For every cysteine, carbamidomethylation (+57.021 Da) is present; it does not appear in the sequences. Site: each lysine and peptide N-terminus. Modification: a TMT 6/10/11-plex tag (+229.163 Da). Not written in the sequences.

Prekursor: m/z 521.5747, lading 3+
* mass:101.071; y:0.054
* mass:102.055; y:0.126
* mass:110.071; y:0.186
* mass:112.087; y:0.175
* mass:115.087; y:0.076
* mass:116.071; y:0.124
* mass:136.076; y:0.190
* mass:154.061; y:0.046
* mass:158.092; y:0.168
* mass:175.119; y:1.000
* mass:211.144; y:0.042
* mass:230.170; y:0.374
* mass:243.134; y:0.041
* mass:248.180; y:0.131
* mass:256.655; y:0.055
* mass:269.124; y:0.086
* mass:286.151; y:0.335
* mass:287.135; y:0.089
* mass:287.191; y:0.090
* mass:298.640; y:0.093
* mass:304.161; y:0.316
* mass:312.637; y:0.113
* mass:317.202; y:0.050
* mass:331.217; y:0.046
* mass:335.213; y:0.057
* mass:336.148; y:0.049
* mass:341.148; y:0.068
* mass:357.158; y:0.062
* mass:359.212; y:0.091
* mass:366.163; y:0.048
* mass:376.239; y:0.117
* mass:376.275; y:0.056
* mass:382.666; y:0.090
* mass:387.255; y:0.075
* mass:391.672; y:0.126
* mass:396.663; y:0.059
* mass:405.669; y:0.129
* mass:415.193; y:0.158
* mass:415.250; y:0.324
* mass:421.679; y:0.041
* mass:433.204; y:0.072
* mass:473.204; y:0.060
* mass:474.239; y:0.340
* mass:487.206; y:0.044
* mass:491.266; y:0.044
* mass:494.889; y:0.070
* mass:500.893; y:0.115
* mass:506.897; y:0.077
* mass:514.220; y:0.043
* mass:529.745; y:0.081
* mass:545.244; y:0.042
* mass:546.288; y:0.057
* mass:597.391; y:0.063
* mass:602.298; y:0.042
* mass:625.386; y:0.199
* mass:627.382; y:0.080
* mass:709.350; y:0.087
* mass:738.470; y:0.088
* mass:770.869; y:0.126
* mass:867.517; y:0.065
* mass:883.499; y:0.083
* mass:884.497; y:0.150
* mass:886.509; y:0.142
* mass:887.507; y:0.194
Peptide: EDQTEYLEER with a sodium ion in place of a proton (+21.982 Da); the site is not settled, probability 90%
Matched peaks: 175.119 y1, 304.161 y2, 433.204 y3, 546.288 y4, 709.350 y5, 545.244 y8 2+, 359.212 b1, 474.239 b2, 602.298 b3, 158.092 y1-NH3, 286.151 y2-H2O, 287.135 y2-NH3, 415.193 y3-H2O, 331.217 a1, 101.071 Imm-Q, 102.055 Imm-E, 112.087 Imm-R-NH3, 136.076 Imm-Y, 230.170 whole tag

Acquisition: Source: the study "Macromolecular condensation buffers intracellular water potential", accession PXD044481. The sample was taken from Mus musculus. Conditions of this sample: material: primary lung fibroblasts; tmt channels: control, hypoosmotic, hyperosmotic, low temperature, high temperature (duplicates) mixed in one run. The peptides result from digestion with trypsin. Spectra were recorded on Q Exactive using HCD fragmentation.